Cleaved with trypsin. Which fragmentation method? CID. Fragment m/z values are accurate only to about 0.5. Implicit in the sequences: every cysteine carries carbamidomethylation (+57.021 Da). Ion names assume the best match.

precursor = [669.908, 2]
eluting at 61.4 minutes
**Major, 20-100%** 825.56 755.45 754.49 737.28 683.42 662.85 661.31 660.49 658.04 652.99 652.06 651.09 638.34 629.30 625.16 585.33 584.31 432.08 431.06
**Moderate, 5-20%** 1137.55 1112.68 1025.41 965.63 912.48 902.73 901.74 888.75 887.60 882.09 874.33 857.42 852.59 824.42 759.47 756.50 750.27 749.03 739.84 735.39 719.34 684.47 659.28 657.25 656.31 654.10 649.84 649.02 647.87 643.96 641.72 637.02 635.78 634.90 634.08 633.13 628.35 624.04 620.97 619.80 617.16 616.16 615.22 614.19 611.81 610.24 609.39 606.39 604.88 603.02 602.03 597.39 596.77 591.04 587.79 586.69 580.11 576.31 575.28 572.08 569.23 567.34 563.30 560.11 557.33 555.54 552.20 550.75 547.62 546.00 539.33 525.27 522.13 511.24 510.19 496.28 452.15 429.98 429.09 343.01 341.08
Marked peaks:
- b5-H2O, 496.28
- b6-H2O or y5-NH3, 567.34
- y5, 584.31
- b7-H2O, 638.34
- b7, 656.31
- precursor-H2O²⁺, 660.49
- y6, 683.42
- y6 isotope, 684.47
- y7, 754.49
- b8, 755.45
- b8 isotope, 756.50
- y8, 825.56
- b9, 852.59
- y9, 912.48
- y11, 1112.68
Peptide: LLSLSAAVPVNVR - 99%
Modified residues: none; Monoisotopic mass: 1337.8031 Da; Cleavages seen: 7 of 12; Residues whose order the peaks leave open: S3-L4, V10-R13